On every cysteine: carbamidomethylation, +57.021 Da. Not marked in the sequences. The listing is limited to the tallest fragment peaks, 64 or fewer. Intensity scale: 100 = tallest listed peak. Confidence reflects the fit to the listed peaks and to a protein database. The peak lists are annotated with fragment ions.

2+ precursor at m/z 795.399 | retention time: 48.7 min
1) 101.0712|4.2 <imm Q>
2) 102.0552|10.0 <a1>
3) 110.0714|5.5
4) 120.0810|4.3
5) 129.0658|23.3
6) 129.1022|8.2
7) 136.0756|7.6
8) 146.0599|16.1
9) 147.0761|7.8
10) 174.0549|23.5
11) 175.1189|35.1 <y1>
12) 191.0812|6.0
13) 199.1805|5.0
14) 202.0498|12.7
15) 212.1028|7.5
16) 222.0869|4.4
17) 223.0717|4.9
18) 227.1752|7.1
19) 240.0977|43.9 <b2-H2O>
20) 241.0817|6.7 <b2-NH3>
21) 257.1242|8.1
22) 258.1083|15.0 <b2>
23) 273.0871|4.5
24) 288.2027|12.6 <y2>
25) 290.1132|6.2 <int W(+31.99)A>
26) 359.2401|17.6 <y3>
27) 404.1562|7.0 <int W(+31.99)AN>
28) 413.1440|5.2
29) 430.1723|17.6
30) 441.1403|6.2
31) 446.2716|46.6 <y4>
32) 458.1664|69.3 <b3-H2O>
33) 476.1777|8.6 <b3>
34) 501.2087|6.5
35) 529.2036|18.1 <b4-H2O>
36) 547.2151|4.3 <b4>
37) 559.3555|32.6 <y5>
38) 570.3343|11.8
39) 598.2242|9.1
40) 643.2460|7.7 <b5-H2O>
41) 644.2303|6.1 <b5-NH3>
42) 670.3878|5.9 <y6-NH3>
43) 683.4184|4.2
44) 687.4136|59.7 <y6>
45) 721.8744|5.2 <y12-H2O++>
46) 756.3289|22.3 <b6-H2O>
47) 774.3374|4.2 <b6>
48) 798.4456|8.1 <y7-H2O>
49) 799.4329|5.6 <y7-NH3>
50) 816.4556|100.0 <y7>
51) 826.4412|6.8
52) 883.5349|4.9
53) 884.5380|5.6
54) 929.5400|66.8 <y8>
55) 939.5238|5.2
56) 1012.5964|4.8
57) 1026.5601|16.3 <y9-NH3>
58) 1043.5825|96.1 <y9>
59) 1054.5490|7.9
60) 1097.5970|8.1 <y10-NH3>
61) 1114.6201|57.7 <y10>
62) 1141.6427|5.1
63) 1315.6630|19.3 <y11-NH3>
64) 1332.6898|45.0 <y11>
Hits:
1. EQW(+31.99)ANLEQLSAIR, probability 90%
Mods: dioxidation on W3; Molecular formula: C68H108N20O24; Calculated mass: 1588.7845 Da; Explained intensity: 77%; Backbone bonds with an ion: 11 of 12; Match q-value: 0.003; Protein: Spectrin beta chain, non-erythrocytic 1 (SPTBN1, Q01082); Location: 724-736; Taxon: Homo sapiens; Neutral mass: 1588.783 Da; Order not fixed by the main ion series: E1-Q2

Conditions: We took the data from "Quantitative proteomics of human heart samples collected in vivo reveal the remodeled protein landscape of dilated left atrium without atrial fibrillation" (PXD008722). The sample was prepared from Homo sapiens. Experimental condition: material: right atrium biopsy; clinical group: mitral valve regurgitation; fraction: 7. The peptides result from digestion with trypsin. MS/MS on Q Exactive, fragmentation by HCD.